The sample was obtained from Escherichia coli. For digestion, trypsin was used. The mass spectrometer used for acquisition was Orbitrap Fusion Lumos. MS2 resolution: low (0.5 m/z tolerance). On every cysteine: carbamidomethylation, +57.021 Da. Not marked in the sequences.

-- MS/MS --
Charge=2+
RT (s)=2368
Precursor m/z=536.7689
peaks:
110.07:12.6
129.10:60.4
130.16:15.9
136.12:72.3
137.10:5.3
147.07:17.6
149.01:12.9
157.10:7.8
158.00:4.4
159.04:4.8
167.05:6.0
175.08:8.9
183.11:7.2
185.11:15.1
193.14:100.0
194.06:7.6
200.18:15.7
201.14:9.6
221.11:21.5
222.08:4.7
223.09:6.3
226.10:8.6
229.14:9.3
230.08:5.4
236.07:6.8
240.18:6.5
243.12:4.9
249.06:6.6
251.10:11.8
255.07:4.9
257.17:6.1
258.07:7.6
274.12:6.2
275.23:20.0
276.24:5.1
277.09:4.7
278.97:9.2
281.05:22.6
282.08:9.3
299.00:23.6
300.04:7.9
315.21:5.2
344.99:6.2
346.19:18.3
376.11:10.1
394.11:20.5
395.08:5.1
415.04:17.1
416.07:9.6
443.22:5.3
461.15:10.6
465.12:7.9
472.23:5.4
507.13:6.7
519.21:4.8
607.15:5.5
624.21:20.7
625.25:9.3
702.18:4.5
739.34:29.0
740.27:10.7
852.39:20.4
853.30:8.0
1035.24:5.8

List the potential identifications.
1) GYLDYDAKK (prob. 99%)

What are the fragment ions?
147.07 is y1, 275.23 is y2, 346.19 is y3, 461.15 is y4, 624.21 is y5, 739.34 is y6, 852.39 is y7, 221.11 is b2, 129.10 is y1-H2O, 257.17 is y2-H2O, 258.07 is y2-NH3, 443.22 is y4-H2O, 193.14 is a2, 136.12 is imm. Y, 625.25 is y5 iso1, 740.27 is y6 iso1, 853.30 is y7 iso1

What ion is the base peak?
The ion a2 gives the peak at m/z 193.14; it corresponds to the first 2 residues (GY), charge 1+, minus CO.

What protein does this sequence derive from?
Peptide chain release factor 2 (prfB, P66024), residues 23 to 31.

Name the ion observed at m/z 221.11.
m/z 221.11 is identified as b2, representing the first 2 residues (GY), charge 1+.

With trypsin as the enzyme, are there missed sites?
1 altogether: after K8.